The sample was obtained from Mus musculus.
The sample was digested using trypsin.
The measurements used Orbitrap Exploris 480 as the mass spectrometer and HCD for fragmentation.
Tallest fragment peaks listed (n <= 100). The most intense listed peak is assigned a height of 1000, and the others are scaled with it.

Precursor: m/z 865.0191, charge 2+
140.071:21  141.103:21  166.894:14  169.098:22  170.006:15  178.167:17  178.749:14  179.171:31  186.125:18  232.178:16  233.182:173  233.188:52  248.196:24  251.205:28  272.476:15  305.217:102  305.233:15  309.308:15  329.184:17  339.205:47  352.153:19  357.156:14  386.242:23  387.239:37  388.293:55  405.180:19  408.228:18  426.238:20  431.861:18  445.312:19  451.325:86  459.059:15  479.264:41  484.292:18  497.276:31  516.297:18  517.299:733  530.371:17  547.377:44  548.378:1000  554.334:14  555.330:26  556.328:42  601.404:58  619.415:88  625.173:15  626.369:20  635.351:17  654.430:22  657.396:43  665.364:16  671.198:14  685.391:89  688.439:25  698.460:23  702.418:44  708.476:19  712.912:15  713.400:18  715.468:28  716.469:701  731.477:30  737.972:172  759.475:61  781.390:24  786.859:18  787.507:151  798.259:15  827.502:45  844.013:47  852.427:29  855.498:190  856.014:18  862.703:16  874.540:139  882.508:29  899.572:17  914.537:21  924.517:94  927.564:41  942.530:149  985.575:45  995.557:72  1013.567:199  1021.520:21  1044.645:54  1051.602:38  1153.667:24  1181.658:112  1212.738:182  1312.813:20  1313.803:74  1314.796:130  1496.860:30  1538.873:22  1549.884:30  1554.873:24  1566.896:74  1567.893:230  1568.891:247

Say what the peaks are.
b1+ at 140.071 | internal-PA-CO at 141.103 | internal-PA at 169.098 | tag ion at 305.217 | b3+ at 352.153 | b4-H2O+ at 405.180 | y1+ at 451.325 | y2+ at 548.378 | y3-H2O+ at 601.404 | y3+ at 619.415 | internal-PAK(tmtpro)S at 688.439 | y4-H2O+ at 698.460 | y4+ at 716.469 | y9++ at 737.972 | internal-PAK(tmtpro)SA at 759.475 | y5+ at 787.507 | a5+ at 827.502 | b5+ at 855.498 | precursor-H2O++ at 856.014 | y6+ at 874.540 | a6+ at 914.537 | b6-H2O+ at 924.517 | b6+ at 942.530 | a7+ at 985.575 | b7-H2O+ at 995.557 | b7+ at 1013.567 | a9+ at 1153.667 | b9+ at 1181.658

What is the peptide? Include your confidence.
(ac)-PDPAK(tmtpro)SAPAPK(tmtpro)
Est. probability: 99%

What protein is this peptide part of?
Histone H2B type 2-B (H2bc18, Q64525), residues 2 to 12 (other genes whose proteins hold it: 1).

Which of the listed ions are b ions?
b1, b3, b5, b6, b7 and b9.

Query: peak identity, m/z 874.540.
m/z 874.540 corresponds to y6+, i.e. the last 6 residues (SAPAPK), charge 1+.

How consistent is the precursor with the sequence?
The calculated m/z equals 865.0106; accordingly, the error equals +9.8 ppm.